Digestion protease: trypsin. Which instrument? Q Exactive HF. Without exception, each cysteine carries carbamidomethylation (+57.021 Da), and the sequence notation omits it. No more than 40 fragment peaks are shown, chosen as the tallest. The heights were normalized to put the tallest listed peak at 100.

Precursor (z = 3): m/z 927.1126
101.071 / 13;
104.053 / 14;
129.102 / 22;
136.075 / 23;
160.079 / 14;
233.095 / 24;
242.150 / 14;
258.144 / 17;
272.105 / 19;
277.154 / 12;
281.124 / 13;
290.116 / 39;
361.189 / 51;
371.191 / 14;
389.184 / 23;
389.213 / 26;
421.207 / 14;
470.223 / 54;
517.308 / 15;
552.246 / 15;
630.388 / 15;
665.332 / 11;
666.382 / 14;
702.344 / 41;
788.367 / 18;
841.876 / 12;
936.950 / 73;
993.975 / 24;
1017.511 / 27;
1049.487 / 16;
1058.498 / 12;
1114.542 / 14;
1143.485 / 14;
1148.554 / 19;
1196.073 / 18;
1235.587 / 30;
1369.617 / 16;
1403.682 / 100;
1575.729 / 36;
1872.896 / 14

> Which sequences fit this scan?
1) MTGVYLQNPSLGDPASMEEELKGNAK - confident

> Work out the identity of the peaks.
389.21 y4, 517.31 y5, 630.39 y6, 1017.51 y9, 1148.55 y10, 1235.59 y11, 1403.68 y13, 702.34 y13^2, 1575.73 y15, 788.37 y15^2, 1872.90 y18, 936.95 y18^2, 993.98 y19^2, 1114.54 y21^2, 233.10 b2, 290.12 b3, 389.18 b4, 552.25 b5, 665.33 b6, 129.10 y1-H2O, 1049.49 y20-NH3^2, 272.11 b3-H2O, 361.19 a4, 242.15 internal LQ, 258.14 internal TGV, 277.15 internal YL, 421.21 internal TGVY, 470.22 internal PSLGD, 101.07 imm Q, 104.05 imm M, 136.08 imm Y

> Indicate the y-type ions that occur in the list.
y4, y5, y6, y9, y10, y11, y13, y15, y18, y19 and y21.

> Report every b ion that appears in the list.
b2, b3, b4, b5 and b6.